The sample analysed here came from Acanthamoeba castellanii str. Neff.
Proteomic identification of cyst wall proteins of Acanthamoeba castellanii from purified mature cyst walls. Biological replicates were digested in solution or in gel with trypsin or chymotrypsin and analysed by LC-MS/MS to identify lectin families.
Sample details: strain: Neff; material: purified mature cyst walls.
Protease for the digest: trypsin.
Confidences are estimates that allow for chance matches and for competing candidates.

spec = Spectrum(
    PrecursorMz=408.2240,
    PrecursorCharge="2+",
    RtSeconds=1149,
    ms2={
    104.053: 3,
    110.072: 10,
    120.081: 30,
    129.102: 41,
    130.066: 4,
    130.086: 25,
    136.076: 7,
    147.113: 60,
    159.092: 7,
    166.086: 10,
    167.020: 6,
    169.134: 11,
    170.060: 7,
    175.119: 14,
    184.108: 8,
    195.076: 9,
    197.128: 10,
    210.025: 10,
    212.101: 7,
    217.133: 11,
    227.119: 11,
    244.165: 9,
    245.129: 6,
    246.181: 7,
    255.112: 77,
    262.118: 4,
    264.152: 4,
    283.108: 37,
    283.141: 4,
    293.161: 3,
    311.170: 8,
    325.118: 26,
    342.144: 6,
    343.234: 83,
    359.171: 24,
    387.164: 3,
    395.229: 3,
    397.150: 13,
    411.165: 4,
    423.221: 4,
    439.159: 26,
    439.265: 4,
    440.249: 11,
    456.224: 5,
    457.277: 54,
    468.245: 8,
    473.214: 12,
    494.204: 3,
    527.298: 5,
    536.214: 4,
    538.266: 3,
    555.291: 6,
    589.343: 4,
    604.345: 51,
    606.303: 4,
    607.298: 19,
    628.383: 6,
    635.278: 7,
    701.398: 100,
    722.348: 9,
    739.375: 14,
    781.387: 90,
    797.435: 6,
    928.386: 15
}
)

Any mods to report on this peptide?
No, there is none to report.

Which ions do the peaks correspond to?
147.113 y1 +K
246.181 y2 +V
343.234 y3 +P
457.277 y4 +N
604.345 y5 +F
701.398 y6 +P
212.101 b2 +NP
359.171 b3 +F
473.214 b4 +N
129.102 y1-H2O
130.086 y1-NH3
439.265 y4-H2O
440.249 y4-NH3
195.076 b2-NH3
342.144 b3-NH3
184.108 a2
169.134 int. PV-CO
197.128 int. PV
217.133 int. PF-CO
245.129 int. PF
262.118 int. FN
311.170 int. NPV
456.224 int. PFNP
555.291 int. PFNPV
120.081 imm(F)

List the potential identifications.
1) NPFNPVK [0.99]

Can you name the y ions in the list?
y1, y2, y3, y4, y5 and y6.

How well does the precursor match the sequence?
With a calculated m/z of 408.2241, the error comes to -0.4 ppm.

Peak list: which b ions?
b2, b3 and b4.